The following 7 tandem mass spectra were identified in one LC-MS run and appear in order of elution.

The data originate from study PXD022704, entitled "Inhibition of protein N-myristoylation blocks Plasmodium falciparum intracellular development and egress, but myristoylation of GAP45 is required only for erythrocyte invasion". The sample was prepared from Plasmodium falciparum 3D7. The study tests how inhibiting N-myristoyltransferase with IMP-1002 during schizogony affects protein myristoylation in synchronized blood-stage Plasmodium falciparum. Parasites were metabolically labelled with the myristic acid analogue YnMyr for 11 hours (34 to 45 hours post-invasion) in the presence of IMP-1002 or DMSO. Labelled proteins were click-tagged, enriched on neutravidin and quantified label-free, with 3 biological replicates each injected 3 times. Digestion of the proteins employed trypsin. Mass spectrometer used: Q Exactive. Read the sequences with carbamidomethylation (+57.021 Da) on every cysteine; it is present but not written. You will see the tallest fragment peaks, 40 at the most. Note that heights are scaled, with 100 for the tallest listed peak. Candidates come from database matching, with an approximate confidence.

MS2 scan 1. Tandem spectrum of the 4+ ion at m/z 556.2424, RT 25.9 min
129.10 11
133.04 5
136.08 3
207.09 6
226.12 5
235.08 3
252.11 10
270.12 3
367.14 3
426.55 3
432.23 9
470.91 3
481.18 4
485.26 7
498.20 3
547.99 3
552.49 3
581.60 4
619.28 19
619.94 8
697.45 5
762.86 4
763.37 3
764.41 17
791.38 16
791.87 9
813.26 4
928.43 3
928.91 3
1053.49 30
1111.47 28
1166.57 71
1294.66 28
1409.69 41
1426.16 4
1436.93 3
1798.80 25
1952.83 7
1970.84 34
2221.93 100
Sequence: HNN(deam)GGCGDDKLCEYVGNRR
Confidence: confident
Theoretical neutral mass: 2220.9389 Da | Backbone bonds with an ion: 11 of 18 | Source protein: Merozoite surface protein 4 (PF3D7_0207000, Q7KWJ2) | Location: 209-227
Ions assigned:
129.10 11 ?
133.04 5 C(cam) immonium
136.08 3 Y immonium
207.09 6 ?
226.12 5 ?
235.08 3 b2-NH3+
252.11 10 b2+
270.12 3 ?
367.14 3 b3+
426.55 3 ?
432.23 9 y10+++
470.91 3 ?
481.18 4 b5+
485.26 7 y4-NH3+
498.20 3 ?
547.99 3 ?
552.49 3 ?
581.60 4 ?
619.28 19 y16+++
619.94 8 ?
697.45 5 ?
762.86 4 y12++
763.37 3 ?
764.41 17 y6+
791.38 16 y13++
791.87 9 ?
813.26 4 b8+
928.43 3 ?
928.91 3 ?
1053.49 30 y8+
1111.47 28 p++
1166.57 71 y9+
1294.66 28 y10+
1409.69 41 y11+
1426.16 4 ?
1436.93 3 ?
1798.80 25 y15+
1952.83 7 y17-H2O+
1970.84 34 y17+
2221.93 100 ?

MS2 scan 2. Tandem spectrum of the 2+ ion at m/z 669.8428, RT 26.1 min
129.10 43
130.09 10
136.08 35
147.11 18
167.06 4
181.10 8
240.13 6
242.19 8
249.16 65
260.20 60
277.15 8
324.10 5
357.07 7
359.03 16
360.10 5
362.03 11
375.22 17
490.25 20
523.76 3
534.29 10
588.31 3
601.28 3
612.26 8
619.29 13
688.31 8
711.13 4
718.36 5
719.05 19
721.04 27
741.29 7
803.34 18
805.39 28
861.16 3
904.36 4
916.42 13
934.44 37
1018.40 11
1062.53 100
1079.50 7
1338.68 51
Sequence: YIKESVEN(deam)DIK
Confidence: confident
Theoretical neutral mass: 1337.6715 Da | Backbone bonds with an ion: 10 of 10 | Source protein: Merozoite surface protein 1 (MSP1, Q8I0U8) | Location: 1429-1439
Ions assigned:
129.10 43 ?
130.09 10 y1-NH3+
136.08 35 Y immonium
147.11 18 y1+
167.06 4 ?
181.10 8 ?
240.13 6 ?
242.19 8 y2-H2O+
249.16 65 a2+
260.20 60 y2+
277.15 8 b2+
324.10 5 ?
357.07 7 ?
359.03 16 ?
360.10 5 int. EN(deam)D
362.03 11 ?
375.22 17 y3+
490.25 20 y4+
523.76 3 ?
534.29 10 b4+
588.31 3 y10++
601.28 3 y5-H2O+
612.26 8 ?
619.29 13 y5+
688.31 8 ?
711.13 4 ?
718.36 5 y6+
719.05 19 ?
721.04 27 ?
741.29 7 ?
803.34 18 ?
805.39 28 y7+
861.16 3 ?
904.36 4 ?
916.42 13 y8-H2O+
934.44 37 y8+
1018.40 11 ?
1062.53 100 y9+
1079.50 7 b9+
1338.68 51 p+

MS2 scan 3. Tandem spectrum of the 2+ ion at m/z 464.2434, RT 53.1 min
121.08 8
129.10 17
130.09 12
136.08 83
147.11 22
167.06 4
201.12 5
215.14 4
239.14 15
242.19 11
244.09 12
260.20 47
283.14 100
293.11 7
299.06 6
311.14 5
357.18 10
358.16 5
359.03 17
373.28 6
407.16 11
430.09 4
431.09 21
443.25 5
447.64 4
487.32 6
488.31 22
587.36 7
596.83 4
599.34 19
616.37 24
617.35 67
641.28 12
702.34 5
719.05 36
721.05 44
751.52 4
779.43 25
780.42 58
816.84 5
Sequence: FYEN(deam)ILK
Confidence: confident
Theoretical neutral mass: 926.4749 Da | Backbone bonds with an ion: 6 of 6 | Source protein: Merozoite surface protein 1 (MSP1, Q8I0U8) | Location: 1002-1008
Ions assigned:
121.08 8 ?
129.10 17 y1-H2O+
130.09 12 y1-NH3+
136.08 83 Y immonium
147.11 22 y1+
167.06 4 ?
201.12 5 ?
215.14 4 ?
239.14 15 ?
242.19 11 y2-H2O+
244.09 12 ?
260.20 47 y2+
283.14 100 a2+
293.11 7 int. YE
299.06 6 ?
311.14 5 b2+
357.18 10 ?
358.16 5 int. EN(deam)I
359.03 17 ?
373.28 6 y3+
407.16 11 ?
430.09 4 ?
431.09 21 ?
443.25 5 ?
447.64 4 ?
487.32 6 ?
488.31 22 y4+
587.36 7 ?
596.83 4 ?
599.34 19 y5-H2O+
616.37 24 ?
617.35 67 y5+
641.28 12 ?
702.34 5 ?
719.05 36 ?
721.05 44 ?
751.52 4 ?
779.43 25 ?
780.42 58 y6+
816.84 5 ?

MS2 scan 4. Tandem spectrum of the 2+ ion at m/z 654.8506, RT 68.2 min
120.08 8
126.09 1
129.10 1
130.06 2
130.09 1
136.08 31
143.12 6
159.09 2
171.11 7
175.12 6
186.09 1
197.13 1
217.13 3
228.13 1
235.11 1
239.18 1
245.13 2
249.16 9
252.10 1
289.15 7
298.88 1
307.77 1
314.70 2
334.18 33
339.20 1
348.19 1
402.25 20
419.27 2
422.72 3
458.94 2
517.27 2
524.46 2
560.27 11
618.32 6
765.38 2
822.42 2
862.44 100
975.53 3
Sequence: AVYLPFTN(deam)NLR
Confidence: confident
Theoretical neutral mass: 1307.6874 Da | Backbone bonds with an ion: 7 of 10 | Source protein: Aminopeptidase N (M1AAP, O96935) | Location: 998-1008
Ions assigned:
120.08 8 ?
126.09 1 ?
129.10 1 ?
130.06 2 ?
130.09 1 ?
136.08 31 Y immonium
143.12 6 a2+
159.09 2 ?
171.11 7 b2+
175.12 6 y1+
186.09 1 ?
197.13 1 ?
217.13 3 int. PF-CO
228.13 1 int. NL
235.11 1 ?
239.18 1 ?
245.13 2 int. PF
249.16 9 ?
252.10 1 ?
289.15 7 ?
298.88 1 ?
307.77 1 ?
314.70 2 ?
334.18 33 b3+
339.20 1 ?
348.19 1 ?
402.25 20 y3+
419.27 2 ?
422.72 3 y7-H2O++
458.94 2 ?
517.27 2 y4+
524.46 2 ?
560.27 11 ?
618.32 6 y5+
765.38 2 ?
822.42 2 ?
862.44 100 y7+
975.53 3 y8+

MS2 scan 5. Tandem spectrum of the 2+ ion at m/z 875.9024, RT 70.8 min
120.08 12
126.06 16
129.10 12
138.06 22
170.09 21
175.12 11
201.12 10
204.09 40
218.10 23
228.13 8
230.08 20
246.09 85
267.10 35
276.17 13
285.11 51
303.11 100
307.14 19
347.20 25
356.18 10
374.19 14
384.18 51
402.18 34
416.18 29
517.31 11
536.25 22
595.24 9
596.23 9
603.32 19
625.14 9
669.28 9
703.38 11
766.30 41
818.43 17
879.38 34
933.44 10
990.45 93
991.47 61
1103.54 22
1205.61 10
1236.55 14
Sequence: NMGVLDLELN(deam)DTQCK
Confidence: probable
Theoretical neutral mass: 1749.7913 Da | Backbone bonds with an ion: 8 of 14 | Source protein: Rhoptry-associated protein 1 (PF3D7_1410400, Q8ILZ1) | Location: 393-407
Ions assigned:
120.08 12 ?
126.06 16 ?
129.10 12 y1-H2O+
138.06 22 ?
170.09 21 ?
175.12 11 ?
201.12 10 ?
204.09 40 ?
218.10 23 a2+
228.13 8 ?
230.08 20 ?
246.09 85 b2+
267.10 35 ?
276.17 13 ?
285.11 51 ?
303.11 100 b3+
307.14 19 y2+
347.20 25 ?
356.18 10 ?
374.19 14 a4+
384.18 51 b4-H2O+
402.18 34 b4+
416.18 29 ?
517.31 11 ?
536.25 22 y4+
595.24 9 ?
596.23 9 ?
603.32 19 ?
625.14 9 ?
669.28 9 ?
703.38 11 ?
766.30 41 y6+
818.43 17 ?
879.38 34 y7+
933.44 10 ?
990.45 93 ?
991.47 61 ?
1103.54 22 ?
1205.61 10 ?
1236.55 14 y10+

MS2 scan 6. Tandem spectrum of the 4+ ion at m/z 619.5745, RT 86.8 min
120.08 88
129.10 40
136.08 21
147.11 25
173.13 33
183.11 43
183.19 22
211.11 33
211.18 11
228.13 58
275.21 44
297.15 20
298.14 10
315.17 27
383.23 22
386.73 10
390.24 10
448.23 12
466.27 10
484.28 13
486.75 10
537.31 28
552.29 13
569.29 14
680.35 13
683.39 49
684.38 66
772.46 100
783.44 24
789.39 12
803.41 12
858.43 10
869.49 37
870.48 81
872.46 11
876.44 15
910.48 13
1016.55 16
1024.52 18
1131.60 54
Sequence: LNSLNNPHNVLQNFSVFFN(deam)KK
Confidence: confident
Theoretical neutral mass: 2474.2706 Da | Backbone bonds with an ion: 13 of 20 | Source protein: Merozoite surface protein 1 (MSP1, Q8I0U8) | Location: 1096-1116
Ions assigned:
120.08 88 ?
129.10 40 y1-H2O+
136.08 21 ?
147.11 25 y1+
173.13 33 ?
183.11 43 ?
183.19 22 ?
211.11 33 b2-NH3+
211.18 11 ?
228.13 58 b2+
275.21 44 y2+
297.15 20 b3-H2O+
298.14 10 b3-NH3+
315.17 27 b3+
383.23 22 ?
386.73 10 ?
390.24 10 y3+
448.23 12 int. PHNV
466.27 10 ?
484.28 13 ?
486.75 10 ?
537.31 28 y4+
552.29 13 b10++
569.29 14 ?
680.35 13 ?
683.39 49 ?
684.38 66 y5+
772.46 100 ?
783.44 24 y6+
789.39 12 ?
803.41 12 b14++
858.43 10 ?
869.49 37 ?
870.48 81 y7+
872.46 11 ?
876.44 15 ?
910.48 13 y15++
1016.55 16 ?
1024.52 18 y17++
1131.60 54 y9+

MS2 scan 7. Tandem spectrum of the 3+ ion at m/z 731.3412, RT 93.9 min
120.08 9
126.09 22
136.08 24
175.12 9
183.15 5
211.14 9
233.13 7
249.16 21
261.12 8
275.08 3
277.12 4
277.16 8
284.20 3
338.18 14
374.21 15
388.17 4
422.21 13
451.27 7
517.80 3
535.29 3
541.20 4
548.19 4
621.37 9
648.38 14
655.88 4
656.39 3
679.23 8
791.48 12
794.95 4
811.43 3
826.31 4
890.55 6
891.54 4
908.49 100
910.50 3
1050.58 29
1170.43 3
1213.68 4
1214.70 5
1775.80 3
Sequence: NCICMFESGALPYLISGMK via the M+1 peak
Confidence: confident
Theoretical neutral mass: 2189.9982 Da | Backbone bonds with an ion: 11 of 18 | Source protein: Armadillo-domain containing rhoptry protein (PF3D7_0414900, C0H4A5) | Location: 143-161
Ions assigned:
120.08 9 F immonium
126.09 22 ?
136.08 24 Y immonium
175.12 9 ?
183.15 5 int. LP-CO
211.14 9 int. LP
233.13 7 ?
249.16 21 int. YL-CO
261.12 8 y2-NH3+
275.08 3 b2+
277.12 4 int. FE
277.16 8 int. YL
284.20 3 ?
338.18 14 ?
374.21 15 int. LPY
388.17 4 b3+
422.21 13 y4+
451.27 7 ?
517.80 3 ?
535.29 3 y5+
541.20 4 ?
548.19 4 b4+
621.37 9 ?
648.38 14 y6+
655.88 4 ?
656.39 3 ?
679.23 8 b5+
791.48 12 ?
794.95 4 ?
811.43 3 y7+
826.31 4 b6+
890.55 6 ?
891.54 4 ?
908.49 100 y8+
910.50 3 ?
1050.58 29 ?
1170.43 3 b10+
1213.68 4 ?
1214.70 5 ?
1775.80 3 ?